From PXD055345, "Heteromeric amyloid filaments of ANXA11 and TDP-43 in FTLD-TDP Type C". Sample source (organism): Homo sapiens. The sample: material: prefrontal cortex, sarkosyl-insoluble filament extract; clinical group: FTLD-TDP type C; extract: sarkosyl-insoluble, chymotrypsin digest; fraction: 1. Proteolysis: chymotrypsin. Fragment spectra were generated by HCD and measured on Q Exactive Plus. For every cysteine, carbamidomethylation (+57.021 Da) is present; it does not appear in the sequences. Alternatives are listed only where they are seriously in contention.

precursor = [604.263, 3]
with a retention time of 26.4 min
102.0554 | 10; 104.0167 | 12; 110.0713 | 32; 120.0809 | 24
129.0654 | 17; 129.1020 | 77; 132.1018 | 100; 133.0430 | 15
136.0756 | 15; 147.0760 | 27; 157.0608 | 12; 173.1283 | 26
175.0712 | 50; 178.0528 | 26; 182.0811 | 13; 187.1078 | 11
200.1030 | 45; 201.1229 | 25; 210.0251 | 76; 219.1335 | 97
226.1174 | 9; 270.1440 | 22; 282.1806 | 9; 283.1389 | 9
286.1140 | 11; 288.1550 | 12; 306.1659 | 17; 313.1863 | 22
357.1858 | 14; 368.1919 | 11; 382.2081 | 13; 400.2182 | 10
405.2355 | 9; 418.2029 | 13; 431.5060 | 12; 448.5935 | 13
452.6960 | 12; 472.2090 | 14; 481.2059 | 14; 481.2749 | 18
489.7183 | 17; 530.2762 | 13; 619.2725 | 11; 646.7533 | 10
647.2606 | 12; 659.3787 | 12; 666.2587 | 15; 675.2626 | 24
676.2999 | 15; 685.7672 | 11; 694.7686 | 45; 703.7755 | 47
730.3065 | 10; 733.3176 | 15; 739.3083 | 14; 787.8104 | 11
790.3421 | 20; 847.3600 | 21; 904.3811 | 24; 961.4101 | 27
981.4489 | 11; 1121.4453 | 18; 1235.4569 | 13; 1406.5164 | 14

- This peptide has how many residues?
  Residue count: 23.

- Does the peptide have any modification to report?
  No, none to report.

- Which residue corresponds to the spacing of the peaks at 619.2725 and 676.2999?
  The two peaks differ by 57.0274; this matches glycine (G), residue mass 57.0215.

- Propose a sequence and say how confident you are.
  SSSRSGGGGGGGGCGGGGGVSSL, probability 99%

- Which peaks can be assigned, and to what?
  132.1018 = y1, 133.0430 = imm. C(cam), 147.0760 = a2, 157.0608 = b2-H2O, 175.0712 = b2, 187.1078 = internal-VS, 201.1229 = y2-H2O, 219.1335 = y2, 288.1550 = y3-H2O, 306.1659 = y3, 405.2355 = y4, 418.2029 = b4, 452.6960 = b12²⁺, 481.2059 = b13²⁺, 619.2725 = b7, 646.7533 = b17²⁺, 647.2606 = b17²⁺ iso1, 666.2587 = b18-H2O²⁺, 675.2626 = b18²⁺, 676.2999 = b8, 694.7686 = b19-H2O²⁺, 703.7755 = b19²⁺, 733.3176 = b9, 790.3421 = b10, 847.3600 = b11, 904.3811 = b12, 961.4101 = b13, 1121.4453 = b14